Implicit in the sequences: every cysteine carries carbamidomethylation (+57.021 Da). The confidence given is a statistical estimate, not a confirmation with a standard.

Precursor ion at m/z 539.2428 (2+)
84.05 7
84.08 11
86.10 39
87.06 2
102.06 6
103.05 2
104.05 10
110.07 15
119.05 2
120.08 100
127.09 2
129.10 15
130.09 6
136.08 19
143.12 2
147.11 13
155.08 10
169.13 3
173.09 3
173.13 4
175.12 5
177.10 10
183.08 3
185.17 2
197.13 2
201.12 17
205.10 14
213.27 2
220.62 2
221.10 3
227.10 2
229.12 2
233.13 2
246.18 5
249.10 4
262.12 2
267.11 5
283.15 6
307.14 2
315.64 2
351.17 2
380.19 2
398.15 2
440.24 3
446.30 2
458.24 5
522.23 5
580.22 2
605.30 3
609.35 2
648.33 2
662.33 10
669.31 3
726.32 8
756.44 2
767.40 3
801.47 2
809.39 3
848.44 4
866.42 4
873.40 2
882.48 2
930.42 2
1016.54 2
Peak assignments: 147.11 y1 +K; 351.17 y3 +GM[Oxidation]; 522.23 y5 +GN; 669.31 y6 +F; 726.32 y7 +G; 873.40 y8 +F; 930.42 y9 +G; 205.10 b2 +FG; 129.10 y1-H2O; 130.09 y1-NH3; 458.24 y5-CH4SO; 605.30 y6-CH4SO; 662.33 y7-CH4SO; 809.39 y8-CH4SO; 866.42 y9-CH4SO; 177.10 a2; 262.12 internal GFG; 84.08 Imm-K-NH3; 87.06 Imm-N; 104.05 Imm-M; 120.08 Imm-F
Top hit: FGFGFGNGM[Oxidation]K
Estimated confidence: firm
Alternative assignments: none
Modified residues: oxidation on M9
Chemical formula: C50H68N12O13S
Calculated mass: 1076.4750 Da
Mass error: -3.6 ppm
Share of listed intensity explained: 52%
Backbone bonds with an ion: 7 of 9
Observed mass: 1076.471 Da

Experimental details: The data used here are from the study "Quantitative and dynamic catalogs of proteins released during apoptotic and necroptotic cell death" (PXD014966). Species of origin: Homo sapiens. Experimental condition: time: 7 h; method: label-free. Digestion of the proteins employed trypsin. Fragmentation used: HCD.